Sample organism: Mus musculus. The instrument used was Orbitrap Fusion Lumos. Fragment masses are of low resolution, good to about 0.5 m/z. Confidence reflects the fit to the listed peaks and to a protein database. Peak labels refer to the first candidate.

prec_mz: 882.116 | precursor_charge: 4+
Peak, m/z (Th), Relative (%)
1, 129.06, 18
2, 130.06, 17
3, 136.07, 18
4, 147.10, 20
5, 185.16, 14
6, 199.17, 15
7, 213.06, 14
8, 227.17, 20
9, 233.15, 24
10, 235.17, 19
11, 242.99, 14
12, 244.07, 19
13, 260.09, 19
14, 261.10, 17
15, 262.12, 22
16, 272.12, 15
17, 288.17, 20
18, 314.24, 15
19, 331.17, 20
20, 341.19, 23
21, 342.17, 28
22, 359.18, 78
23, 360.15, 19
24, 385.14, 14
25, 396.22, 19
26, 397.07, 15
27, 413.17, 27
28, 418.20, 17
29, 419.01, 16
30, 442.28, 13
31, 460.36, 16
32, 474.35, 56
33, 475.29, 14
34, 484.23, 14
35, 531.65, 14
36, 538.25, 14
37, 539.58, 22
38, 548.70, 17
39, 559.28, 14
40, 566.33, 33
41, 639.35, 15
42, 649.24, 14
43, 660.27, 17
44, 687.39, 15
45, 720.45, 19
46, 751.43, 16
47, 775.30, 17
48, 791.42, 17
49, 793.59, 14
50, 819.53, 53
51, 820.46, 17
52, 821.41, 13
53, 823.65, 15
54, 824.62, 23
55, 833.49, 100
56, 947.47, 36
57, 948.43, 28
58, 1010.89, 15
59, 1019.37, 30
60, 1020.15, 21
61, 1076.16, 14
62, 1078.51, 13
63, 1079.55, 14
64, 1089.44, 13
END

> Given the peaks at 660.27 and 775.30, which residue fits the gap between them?
Observed 115.03, residue mass 115.03, matched to aspartate (D).

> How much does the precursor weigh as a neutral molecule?
3524.435 Da, which is the difference m/z − 1.00728 multiplied by 4.

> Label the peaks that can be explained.
y1-H2O 129.06, y1 147.10, a2 233.15, y2 262.12, y3-NH3 342.17, y3 359.18, y3 isotope 360.15, y4 or b9++ 474.35, a5 538.25, b5 566.33, b12++ 639.35, y6 660.27, b7 720.45, y7 775.30, a8 791.42, b8 819.53, b8 isotope 820.46, b9 947.47, y9 1019.37, b10 1078.51

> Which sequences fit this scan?
M[Oxidation]LPHAPGVQMQAIPEDAVHEDS[Phospho]GDEDGEDPDK, probability 99%